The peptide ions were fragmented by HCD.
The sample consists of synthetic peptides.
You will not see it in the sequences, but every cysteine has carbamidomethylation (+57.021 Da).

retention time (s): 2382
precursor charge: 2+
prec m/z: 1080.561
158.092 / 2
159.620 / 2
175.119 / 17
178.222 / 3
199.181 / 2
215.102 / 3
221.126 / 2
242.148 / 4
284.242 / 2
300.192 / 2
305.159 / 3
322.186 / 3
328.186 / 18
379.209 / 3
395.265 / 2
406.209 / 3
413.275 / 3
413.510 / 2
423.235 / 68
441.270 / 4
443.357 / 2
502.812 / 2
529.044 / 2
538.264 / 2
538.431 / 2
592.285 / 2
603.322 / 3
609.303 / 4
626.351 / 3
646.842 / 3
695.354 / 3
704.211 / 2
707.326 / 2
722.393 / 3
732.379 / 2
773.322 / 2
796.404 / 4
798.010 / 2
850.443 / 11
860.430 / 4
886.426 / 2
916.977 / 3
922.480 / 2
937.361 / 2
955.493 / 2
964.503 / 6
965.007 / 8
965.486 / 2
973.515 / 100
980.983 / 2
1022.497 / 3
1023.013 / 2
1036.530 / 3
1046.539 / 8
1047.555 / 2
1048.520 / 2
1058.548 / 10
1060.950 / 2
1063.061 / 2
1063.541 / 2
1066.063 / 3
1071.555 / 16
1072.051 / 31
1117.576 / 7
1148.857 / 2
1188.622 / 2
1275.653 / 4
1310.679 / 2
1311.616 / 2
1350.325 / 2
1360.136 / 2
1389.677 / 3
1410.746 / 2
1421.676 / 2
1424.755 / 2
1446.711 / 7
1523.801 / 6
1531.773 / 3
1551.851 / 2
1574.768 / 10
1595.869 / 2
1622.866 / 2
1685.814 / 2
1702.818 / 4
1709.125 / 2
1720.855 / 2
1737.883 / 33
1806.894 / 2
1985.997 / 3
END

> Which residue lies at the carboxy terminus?
R (arginine).

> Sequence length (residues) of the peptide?
Residue count: 22.

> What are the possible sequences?
VDLLQGAGNSAAGRGAIADTFR [very strong]

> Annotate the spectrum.
y(20) 2+ at 973.515 | y(3) at 423.235 | b(19) at 1737.883 | parent-NH3 2+ at 1072.051 | b(3) at 328.186 | y(1) at 175.119 | parent-H2O 2+ at 1071.555 | y(8) at 850.443 | y(17)-NH3 at 1574.768 | y(10)-NH3 at 1046.539 | y(20)-NH3 2+ at 965.007 | y(15)-NH3 at 1446.711 | y(11)-NH3 at 1117.576 | y(20)-H2O 2+ at 964.503 | y(5) at 609.303 | b(4) at 441.270 | y(13)-NH3 at 1275.653 | y(18)-NH3 at 1702.818 | y(17) 2+ at 796.404 | y(18) 2+ at 860.430 | int(LQ) at 242.148 | b(21) at 1985.997 | y(19) 2+ at 916.977 | y(2)-NH3 at 305.159 | a(4) at 413.275 | y(3)-NH3 at 406.209 | y(13) 2+ at 646.842 | b(2) at 215.102 | y(21)-NH3 2+ at 1022.497 | y(14)-NH3 at 1389.677 | y(2) at 322.186 | y(14)-NH3 2+ at 695.354 | y(12) 2+ at 603.322 | y(6) at 722.393 | b(6) at 626.351 | y(4) at 538.264 | y(1)-NH3 at 158.092 | y(12)-NH3 at 1188.622 | b(14) at 1310.679 | a(3) at 300.192 | b(18) at 1622.866 | b(10) at 955.493 | y(15) 2+ at 732.379 | b(19)-NH3 at 1720.855 | b(17) at 1551.851

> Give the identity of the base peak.
The peak at m/z 973.515 is assigned to y(20) 2+, which represents the last 20 residues (LLQGAGNSAAGRGAIADTFR), charge 2+.

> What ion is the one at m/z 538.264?
Peak at m/z 538.264, assigned y(4): the last 4 residues (DTFR), charge 1+.

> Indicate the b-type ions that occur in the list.
b2, b3, b4, b6, b10, b14, b17, b18, b19 and b21.